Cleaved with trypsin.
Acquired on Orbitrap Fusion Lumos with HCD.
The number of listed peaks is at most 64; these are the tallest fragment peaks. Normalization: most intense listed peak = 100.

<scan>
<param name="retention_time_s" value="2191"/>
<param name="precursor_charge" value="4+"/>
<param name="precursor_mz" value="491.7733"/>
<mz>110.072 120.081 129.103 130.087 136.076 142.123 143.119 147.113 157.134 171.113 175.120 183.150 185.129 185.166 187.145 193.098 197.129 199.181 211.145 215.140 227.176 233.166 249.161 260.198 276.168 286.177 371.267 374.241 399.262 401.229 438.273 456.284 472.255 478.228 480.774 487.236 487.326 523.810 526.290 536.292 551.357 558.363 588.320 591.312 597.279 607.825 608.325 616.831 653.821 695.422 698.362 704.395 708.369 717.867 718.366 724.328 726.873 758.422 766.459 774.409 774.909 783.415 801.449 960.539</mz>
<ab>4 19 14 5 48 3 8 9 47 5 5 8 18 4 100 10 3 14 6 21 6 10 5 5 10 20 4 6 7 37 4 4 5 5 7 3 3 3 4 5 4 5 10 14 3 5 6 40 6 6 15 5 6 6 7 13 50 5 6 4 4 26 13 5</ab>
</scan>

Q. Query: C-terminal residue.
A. Lysine, i.e. K.

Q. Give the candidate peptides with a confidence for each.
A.
  TIAIIGYGSQGHAHALNLK, 99%

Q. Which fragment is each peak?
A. [(147.113, "y1 +K"), (260.198, "y2 +L"), (374.241, "y3 +N"), (487.326, "y4 +L"), (558.363, "y5 +A"), (695.422, "y6 +H"), (766.459, "y7 +A"), (960.539, "y9 +GH"), (480.774, "y9^2+"), (588.320, "y11^2+ +SQ"), (616.831, "y12^2+ +G"), (698.362, "y13^2+ +Y"), (726.873, "y14^2+ +G"), (783.415, "y15^2+ +I"), (215.140, "b2 +TI"), (286.177, "b3 +A"), (399.262, "b4 +I"), (129.103, "y1-H2O"), (130.087, "y1-NH3"), (536.292, "y10-NH3^2+"), (607.825, "y12-H2O^2+"), (717.867, "y14-H2O^2+"), (718.366, "y14-NH3^2+"), (774.409, "y15-H2O^2+"), (774.909, "y15-NH3^2+"), (197.129, "b2-H2O"), (551.357, "b6-H2O"), (187.145, "a2"), (371.267, "a4"), (143.119, "int(IG-CO)"), (157.134, "int(IA-CO)"), (171.113, "int(IG)"), (185.129, "int(IA)"), (199.181, "int(II-CO)"), (227.176, "int(II)"), (110.072, "H immonium"), (136.076, "Y immonium"), (608.325, "y12-H2O^2+ M+1")]

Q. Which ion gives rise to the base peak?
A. The peak at m/z 187.145 belongs to a2, i.e. the first 2 residues (TI), charge 1+, minus CO.